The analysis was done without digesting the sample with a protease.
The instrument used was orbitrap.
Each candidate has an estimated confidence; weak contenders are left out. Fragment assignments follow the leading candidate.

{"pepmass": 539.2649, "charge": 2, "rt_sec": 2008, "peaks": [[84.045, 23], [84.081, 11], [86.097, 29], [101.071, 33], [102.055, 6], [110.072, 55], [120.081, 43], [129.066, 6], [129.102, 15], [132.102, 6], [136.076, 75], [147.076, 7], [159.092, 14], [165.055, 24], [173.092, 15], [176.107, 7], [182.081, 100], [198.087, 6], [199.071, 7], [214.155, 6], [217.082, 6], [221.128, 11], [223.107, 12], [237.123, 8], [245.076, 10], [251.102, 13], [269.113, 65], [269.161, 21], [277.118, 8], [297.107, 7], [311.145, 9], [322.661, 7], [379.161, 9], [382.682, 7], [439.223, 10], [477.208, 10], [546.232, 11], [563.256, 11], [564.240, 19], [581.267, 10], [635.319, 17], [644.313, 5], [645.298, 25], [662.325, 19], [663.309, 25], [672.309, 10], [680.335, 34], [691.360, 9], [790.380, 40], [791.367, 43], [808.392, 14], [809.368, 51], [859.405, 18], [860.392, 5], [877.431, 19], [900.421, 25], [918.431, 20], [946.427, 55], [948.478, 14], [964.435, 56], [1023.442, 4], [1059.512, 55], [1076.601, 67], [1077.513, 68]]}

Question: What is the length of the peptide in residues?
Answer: Peptide length = 8 residues.

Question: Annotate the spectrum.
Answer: 132.102 is y1+, 269.161 is y2+, 691.360 is y5+, 439.223 is y6++, 948.478 is y7+, 672.309 is b5+, 809.368 is b6+, 946.427 is b7+, 102.055 is a1+, 173.092 is a2+, 644.313 is a5+, 918.431 is a7+, 1077.513 is precursor+, 84.045 is imm. E-H2O, 86.097 is imm. L/I, 110.072 is imm. H, 159.092 is imm. W

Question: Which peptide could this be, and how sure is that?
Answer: EAWERHHL
How sure: near certain

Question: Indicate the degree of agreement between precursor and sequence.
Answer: Calculated m/z: 539.2649; error: +0.1 ppm.

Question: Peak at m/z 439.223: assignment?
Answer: m/z 439.223: y6++, the last 6 residues (WERHHL), charge 2+.

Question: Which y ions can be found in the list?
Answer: y1, y2, y5, y6 and y7.

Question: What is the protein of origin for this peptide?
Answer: Regulator of nonsense transcripts 2 (UPF2, Q9HAU5), residues 133 to 140.